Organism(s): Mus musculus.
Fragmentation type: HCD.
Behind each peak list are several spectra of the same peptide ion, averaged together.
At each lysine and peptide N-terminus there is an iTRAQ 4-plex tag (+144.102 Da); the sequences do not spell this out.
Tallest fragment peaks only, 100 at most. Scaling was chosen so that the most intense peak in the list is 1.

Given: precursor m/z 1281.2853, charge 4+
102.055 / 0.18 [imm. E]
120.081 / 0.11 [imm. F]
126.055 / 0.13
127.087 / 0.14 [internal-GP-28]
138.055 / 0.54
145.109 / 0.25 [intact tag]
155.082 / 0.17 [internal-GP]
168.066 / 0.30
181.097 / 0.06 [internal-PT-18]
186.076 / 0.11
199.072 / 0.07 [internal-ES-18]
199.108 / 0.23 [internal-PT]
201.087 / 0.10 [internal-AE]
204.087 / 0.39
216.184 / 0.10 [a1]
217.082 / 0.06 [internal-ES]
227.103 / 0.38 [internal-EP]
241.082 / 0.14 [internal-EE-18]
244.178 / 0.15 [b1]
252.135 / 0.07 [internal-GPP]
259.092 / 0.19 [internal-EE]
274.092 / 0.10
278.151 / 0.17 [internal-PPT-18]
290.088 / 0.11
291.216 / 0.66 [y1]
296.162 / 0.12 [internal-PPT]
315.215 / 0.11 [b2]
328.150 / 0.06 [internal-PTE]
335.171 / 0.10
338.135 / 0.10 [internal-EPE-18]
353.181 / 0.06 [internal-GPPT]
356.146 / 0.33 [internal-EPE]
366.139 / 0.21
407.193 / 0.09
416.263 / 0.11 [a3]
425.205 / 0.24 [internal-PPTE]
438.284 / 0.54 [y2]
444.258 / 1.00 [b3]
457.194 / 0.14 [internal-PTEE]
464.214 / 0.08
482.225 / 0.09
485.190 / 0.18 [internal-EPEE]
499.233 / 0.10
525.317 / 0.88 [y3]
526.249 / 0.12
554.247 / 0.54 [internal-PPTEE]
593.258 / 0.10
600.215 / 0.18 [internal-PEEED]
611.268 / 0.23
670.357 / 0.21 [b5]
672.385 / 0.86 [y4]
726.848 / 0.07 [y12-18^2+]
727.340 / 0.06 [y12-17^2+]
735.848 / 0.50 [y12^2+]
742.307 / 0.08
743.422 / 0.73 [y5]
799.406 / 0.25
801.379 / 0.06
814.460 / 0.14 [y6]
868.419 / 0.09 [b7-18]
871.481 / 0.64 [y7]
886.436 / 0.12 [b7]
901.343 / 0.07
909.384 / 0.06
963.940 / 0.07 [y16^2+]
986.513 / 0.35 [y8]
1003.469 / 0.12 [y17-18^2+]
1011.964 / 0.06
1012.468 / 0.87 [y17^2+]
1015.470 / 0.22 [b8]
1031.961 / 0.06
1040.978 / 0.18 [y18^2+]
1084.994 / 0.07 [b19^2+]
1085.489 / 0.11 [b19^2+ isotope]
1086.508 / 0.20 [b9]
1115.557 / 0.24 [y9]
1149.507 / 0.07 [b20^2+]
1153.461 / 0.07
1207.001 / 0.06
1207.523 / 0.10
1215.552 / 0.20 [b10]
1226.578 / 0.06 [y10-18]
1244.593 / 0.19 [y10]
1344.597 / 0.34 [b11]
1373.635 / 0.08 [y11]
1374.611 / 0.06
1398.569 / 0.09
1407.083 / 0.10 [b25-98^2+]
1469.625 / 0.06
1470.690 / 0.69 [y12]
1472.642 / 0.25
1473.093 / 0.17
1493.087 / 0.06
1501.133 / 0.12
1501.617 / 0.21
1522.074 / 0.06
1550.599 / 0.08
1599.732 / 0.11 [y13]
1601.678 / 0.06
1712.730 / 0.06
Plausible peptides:
1. VAEPEESEAEEPAAEGRQDEDSDS[Phospho]EMGPPTEEPEEEDGAAFSFK: 50%
2. VAEPEESEAEEPAAEGRQDEDS[Phospho]DSEMGPPTEEPEEEDGAAFSFK: 45%